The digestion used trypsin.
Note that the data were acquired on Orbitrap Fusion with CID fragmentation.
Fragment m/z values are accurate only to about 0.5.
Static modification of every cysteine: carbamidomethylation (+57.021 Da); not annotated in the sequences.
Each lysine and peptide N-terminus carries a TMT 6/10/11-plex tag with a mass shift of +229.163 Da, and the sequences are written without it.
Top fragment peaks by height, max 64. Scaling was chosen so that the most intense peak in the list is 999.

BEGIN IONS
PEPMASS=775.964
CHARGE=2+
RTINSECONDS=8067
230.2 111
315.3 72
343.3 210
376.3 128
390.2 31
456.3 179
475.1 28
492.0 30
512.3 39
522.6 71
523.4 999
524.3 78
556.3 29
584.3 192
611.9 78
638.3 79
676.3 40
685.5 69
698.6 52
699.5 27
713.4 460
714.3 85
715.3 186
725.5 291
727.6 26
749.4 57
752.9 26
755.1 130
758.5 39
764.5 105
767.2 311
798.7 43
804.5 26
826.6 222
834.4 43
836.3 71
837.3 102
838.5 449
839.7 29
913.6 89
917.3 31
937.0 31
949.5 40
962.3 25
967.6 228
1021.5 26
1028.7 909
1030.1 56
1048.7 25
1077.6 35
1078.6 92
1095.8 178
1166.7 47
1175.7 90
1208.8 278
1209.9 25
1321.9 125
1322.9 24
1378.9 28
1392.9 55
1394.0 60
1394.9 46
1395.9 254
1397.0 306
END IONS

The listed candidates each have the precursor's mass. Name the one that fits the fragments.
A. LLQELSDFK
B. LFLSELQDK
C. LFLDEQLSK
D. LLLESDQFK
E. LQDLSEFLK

A
b and y ions matched to peaks: 16 for A, 5 for B, 5 for C, 10 for D and 5 for E.

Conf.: firm
Labelled peaks: 523.4 is y2, 1028.7 is b7, 713.4 is b4, 838.5 is y5, 767.2 is precursor-H2O^2+, 725.5 is y4, 1208.8 is y8, 967.6 is y6, 826.6 is b5, 343.3 is b1, 584.3 is b3, 456.3 is b2, 1095.8 is y7, 376.3 is y1, 1078.6 is y7-NH3, 1175.7 is b8, 913.6 is b6, 714.3 is b4 isotope, 638.3 is y3, 524.3 is y2 isotope, 315.3 is a1, 685.5 is a4, 949.5 is y6-H2O, 1077.6 is y7-H2O, 1209.9 is y8 isotope